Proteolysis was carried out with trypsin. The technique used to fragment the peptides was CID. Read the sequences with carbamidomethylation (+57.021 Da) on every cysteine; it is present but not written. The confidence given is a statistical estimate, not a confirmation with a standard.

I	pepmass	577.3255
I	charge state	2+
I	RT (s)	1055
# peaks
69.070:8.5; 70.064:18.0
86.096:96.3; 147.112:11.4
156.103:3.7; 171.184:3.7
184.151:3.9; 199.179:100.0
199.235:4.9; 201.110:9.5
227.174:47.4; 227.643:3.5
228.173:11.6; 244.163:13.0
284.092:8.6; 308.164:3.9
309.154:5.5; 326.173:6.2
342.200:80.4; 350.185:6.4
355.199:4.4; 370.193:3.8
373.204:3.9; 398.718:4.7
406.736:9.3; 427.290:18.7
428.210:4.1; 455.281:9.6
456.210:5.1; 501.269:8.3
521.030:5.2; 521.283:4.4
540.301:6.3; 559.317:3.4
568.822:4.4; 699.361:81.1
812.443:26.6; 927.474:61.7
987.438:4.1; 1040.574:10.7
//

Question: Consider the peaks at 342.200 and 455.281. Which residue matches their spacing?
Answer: The peaks are 113.081 apart, matching leucine or isoleucine (L/I) with residue mass 113.084.

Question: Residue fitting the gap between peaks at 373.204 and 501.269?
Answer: Here the gap is 128.065, a match for glutamine (Q) with its residue mass of 128.059.

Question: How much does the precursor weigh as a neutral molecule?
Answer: A neutral mass of 1152.636 Da follows from (m/z − 1.00728) × 2.

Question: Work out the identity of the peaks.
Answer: {"imm P": 70.064, "imm L/I": 86.096, "y1": 147.112, "a2": 199.179, "b2": 227.174, "y2": 244.163, "b3": 342.200, "y6^2": 350.185, "y3-18": 355.199, "y3": 373.204, "y7^2": 406.736, "a4": 427.290, "b4": 455.281, "y4": 501.269, "precursor-17^2": 568.822, "y6": 699.361, "y7": 812.443, "y8": 927.474, "y9": 1040.574}

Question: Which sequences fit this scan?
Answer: ILDLPTQEPK (very strong)

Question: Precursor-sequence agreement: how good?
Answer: Calc. m/z 577.3268, error -2.2 ppm.

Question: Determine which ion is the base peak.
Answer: m/z: 199.179 | Ion: a2 | Description: the first 2 residues (IL), charge 1+, minus CO

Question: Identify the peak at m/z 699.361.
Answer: The identity of the m/z 699.361 peak is y6: the last 6 residues (PTQEPK), charge 1+.